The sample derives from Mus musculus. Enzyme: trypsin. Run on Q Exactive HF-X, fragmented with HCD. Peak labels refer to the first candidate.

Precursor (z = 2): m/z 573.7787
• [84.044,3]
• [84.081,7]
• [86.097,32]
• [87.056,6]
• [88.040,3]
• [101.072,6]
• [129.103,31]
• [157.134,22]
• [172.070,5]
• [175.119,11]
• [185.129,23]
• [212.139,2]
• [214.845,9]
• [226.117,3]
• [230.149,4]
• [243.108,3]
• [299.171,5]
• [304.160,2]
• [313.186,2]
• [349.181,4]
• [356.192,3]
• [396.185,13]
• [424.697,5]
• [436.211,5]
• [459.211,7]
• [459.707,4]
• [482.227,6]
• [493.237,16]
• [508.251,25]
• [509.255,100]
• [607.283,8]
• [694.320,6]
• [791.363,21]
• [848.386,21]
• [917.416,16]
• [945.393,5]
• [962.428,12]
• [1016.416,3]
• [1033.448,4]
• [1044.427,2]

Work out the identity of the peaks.
175.119 → y1 +R
349.181 → y3 +SS
436.211 → y4 +S
493.237 → y5 +G
607.283 → y6 +N
791.363 → y8 +PS
396.185 → y8^2
848.386 → y9 +G
424.697 → y9^2
962.428 → y10 +N
185.129 → b2 +LA
299.171 → b3 +N
356.192 → b4 +G
945.393 → y10-17
157.134 → a2
172.070 → internal NG
243.108 → internal ANG
86.097 → immonium L/I
87.056 → immonium N

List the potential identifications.
LANGPSNGSSSR - 0.99

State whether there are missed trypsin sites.
No missed cleavages.